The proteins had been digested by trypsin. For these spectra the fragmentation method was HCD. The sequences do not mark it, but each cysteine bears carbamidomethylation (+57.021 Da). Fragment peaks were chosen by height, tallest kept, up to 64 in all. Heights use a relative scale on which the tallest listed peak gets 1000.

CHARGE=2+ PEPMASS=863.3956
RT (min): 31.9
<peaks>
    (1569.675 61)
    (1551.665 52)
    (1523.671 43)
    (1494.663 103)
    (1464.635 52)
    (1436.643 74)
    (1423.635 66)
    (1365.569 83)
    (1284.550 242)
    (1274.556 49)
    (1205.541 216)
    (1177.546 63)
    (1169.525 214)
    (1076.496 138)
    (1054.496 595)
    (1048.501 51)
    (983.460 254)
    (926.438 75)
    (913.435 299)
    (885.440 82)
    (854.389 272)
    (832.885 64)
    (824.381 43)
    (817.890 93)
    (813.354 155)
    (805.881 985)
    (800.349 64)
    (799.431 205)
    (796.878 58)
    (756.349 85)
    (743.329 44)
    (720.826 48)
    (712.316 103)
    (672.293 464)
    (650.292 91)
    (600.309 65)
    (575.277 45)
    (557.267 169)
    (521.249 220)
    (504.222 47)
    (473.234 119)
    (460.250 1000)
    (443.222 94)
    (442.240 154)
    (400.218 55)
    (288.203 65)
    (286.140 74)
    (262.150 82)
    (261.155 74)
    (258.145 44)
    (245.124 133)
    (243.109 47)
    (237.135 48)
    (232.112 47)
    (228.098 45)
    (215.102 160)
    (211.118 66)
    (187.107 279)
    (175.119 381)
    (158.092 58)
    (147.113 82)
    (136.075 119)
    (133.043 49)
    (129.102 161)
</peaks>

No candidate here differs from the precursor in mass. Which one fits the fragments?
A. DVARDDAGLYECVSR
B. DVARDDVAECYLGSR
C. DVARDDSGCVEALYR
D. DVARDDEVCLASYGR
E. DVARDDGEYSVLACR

Option A, DVARDDAGLYECVSR.

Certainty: 0.99
Matched peaks: {"133.04": "imm(C(cam))", "136.08": "imm(Y)", "158.09": "y1-NH3+", "175.12": "y1+", "187.11": "a2+", "215.10": "b2+", "245.12": "y2-NH3+", "258.15": "a3+", "262.15": "y2+", "286.14": "b3+", "442.24": "b4+", "504.22": "y4-NH3+", "521.25": "y4+", "557.27": "b5+", "650.29": "y5+", "672.29": "b6+", "712.32": "y12-NH3++", "720.83": "y12++", "743.33": "b7+", "756.35": "y13++", "796.88": "y14-H2O++", "800.35": "b8+", "805.88": "y14++", "813.35": "y6+", "854.39": "p-H2O++", "885.44": "a9+", "913.44": "b9+", "926.44": "y7+", "983.46": "y8+", "1048.50": "a10+", "1054.50": "y9+", "1076.50": "b10+", "1169.53": "y10+", "1177.55": "a11+", "1205.54": "b11+", "1284.55": "y11+", "1365.57": "b12+", "1423.64": "y12-NH3+", "1436.64": "a13+", "1464.64": "b13+", "1494.66": "y13-NH3+", "1523.67": "a14+", "1551.67": "b14+"}